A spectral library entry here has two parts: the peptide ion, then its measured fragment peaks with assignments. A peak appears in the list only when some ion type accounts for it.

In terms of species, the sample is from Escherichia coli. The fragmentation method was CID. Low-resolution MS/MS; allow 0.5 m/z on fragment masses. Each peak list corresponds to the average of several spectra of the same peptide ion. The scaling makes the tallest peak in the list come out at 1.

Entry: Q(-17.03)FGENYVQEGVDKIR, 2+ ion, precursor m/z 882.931
416.30|0.31 y3
417.30|0.06 y3+i
531.30|0.15 y4
532.40|0.04 y4+i
559.10|0.09 b5
560.10|0.03 b5+i
604.00|0.08 y10^2
630.50|0.04 y5
660.90|0.29 y11^2
687.40|0.55 y6
688.40|0.16 y6+i
704.20|0.07 b6-H2O
722.20|1.00 b6
723.20|0.36 b6+i
753.80|0.09 y13^2
804.20|0.04 b7-NH3
816.40|0.31 y7
817.40|0.10 y7+i
821.20|0.14 b7
822.20|0.06 b7+i
874.20|0.25 prec-H2O^2
926.50|0.14 y8-H2O
944.50|0.41 y8
945.50|0.17 y8+i
1043.50|0.36 y9
1044.50|0.15 y9+i
1061.30|0.03 b9-NH3
1078.30|0.10 b9
1079.30|0.05 b9+i
1206.60|0.11 y10
1207.60|0.05 y10+i
1320.50|0.03 y11
Estimated probability: 0.99

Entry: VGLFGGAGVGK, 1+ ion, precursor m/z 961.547
360.20|0.13 y4
488.30|0.12 y6
528.30|0.09 y7-NH3
545.30|0.30 y7
546.30|0.05 y7+i
584.30|0.14 b7-H2O
641.40|0.67 b8-H2O
642.40|0.13 b8-H2O+i
659.30|0.12 b8
692.40|0.25 y8
693.40|0.05 y8+i
740.40|1.00 b9-H2O
741.40|0.24 b9-H2O+i
758.30|0.22 b9
759.40|0.05 b9+i
797.40|0.35 b10-H2O
798.40|0.09 b10-H2O+i
805.50|0.12 y9
806.50|0.04 y9+i
943.50|0.62 prec-H2O
Estimated probability: 0.99